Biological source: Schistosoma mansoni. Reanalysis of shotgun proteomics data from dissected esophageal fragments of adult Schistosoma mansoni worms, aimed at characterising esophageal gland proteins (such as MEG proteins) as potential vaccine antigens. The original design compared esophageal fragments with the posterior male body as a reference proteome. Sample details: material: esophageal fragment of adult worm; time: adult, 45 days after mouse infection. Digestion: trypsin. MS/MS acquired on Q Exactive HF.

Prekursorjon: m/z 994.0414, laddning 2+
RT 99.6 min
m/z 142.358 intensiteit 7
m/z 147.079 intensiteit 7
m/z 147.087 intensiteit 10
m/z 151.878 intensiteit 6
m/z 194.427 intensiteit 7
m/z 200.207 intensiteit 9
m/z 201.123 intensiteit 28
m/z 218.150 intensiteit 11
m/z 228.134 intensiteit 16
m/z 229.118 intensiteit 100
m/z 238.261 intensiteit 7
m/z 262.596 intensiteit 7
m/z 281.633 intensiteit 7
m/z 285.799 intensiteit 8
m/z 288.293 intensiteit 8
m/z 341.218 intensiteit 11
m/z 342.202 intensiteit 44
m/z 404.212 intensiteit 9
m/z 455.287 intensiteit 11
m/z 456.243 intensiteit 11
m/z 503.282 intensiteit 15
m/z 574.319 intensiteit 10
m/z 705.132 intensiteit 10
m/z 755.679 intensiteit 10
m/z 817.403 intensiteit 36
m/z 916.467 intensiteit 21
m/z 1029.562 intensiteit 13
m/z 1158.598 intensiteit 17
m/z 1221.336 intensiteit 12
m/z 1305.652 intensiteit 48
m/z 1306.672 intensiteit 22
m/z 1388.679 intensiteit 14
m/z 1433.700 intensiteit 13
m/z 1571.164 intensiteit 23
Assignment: VEIINLFELVNEAVADAK
Confidence: 0.99
Formula: C90H147N21O29 | Protein: Rgpr-related (A0A3Q0KKE7) | Taxon: Schistosoma mansoni
Annotation: {"a2": 201.123, "y2": 218.150, "int(IN)": 228.134, "b2": 229.118, "int(IIN)": 341.218, "b3": 342.202, "y4": 404.212, "b4": 455.287, "int(ELVN)": 456.243, "y5": 503.282, "y6": 574.319, "y8": 817.403, "y9": 916.467, "y10": 1029.562, "y11": 1158.598}